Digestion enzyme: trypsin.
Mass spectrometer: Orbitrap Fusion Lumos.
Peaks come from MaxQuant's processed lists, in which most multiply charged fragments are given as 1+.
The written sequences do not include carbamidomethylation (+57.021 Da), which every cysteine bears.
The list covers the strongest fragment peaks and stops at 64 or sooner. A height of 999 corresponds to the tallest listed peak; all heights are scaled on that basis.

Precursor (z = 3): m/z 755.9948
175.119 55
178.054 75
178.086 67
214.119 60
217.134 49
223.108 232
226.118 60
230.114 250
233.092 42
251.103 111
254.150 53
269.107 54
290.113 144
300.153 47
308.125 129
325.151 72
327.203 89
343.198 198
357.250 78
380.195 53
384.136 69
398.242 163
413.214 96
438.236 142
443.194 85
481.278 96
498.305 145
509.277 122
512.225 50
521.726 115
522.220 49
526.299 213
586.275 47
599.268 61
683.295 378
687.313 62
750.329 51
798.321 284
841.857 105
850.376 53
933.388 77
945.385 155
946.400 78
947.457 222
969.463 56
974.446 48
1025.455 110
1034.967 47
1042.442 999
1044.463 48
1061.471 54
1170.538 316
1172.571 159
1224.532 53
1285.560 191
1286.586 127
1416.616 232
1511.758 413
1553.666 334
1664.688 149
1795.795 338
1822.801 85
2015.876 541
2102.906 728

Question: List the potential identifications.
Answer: YSGYLEHMDKPFDSNCFR (0.99)

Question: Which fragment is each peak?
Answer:
- y1, 175.119
- a2, 223.108
- b2-H2O, 233.092
- b2, 251.103
- int HM, 269.107
- b3-H2O, 290.113
- b3, 308.125
- int LEH, 380.195
- int HMD, 384.136
- y8(2+), 521.726
- y5, 683.295
- y6, 798.321
- y13(2+), 841.857
- b7, 850.376
- y7, 945.385
- y8, 1042.442
- y9, 1170.538
- b10, 1224.532
- y10, 1285.560
- y11, 1416.616
- y12, 1553.666
- y13-H2O, 1664.688
- y14, 1795.795
- y16, 2015.876
- y17, 2102.906

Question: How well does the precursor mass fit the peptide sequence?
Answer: Computed m/z 755.9946, giving +0.3 ppm error.

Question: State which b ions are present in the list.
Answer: b2, b3, b7 and b10.